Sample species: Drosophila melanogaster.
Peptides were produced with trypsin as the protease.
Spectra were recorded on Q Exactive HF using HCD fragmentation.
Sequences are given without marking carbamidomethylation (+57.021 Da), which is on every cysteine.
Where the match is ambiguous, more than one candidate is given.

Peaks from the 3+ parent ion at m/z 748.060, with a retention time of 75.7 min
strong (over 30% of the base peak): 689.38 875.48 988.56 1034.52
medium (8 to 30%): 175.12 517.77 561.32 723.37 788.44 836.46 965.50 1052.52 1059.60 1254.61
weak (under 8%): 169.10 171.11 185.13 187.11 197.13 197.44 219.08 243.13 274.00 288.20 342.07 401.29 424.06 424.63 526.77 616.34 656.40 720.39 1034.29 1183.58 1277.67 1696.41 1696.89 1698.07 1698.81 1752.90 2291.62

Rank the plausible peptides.
ILHGSTNLESMALSVQCLLR
Confidence in the match: 99%

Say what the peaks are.
175.12 = y1 | 288.20 = y2 | 401.29 = y3 | 561.32 = y4 | 689.38 = y5 | 788.44 = y6 | 875.48 = y7 | 988.56 = y8 | 1059.60 = y9 | 1277.67 = y11 | 723.37 = b7 | 836.46 = b8 | 965.50 = b9 | 1052.52 = b10 | 526.77 = b10 2+ | 1183.58 = b11 | 1254.61 = b12 | 1034.52 = b19 2+ | 517.77 = b10-H2O 2+ | 169.10 = internal-SV-H2O | 185.13 = internal-AL | 187.11 = internal-SV | 219.08 = internal-SM | 243.13 = internal-LE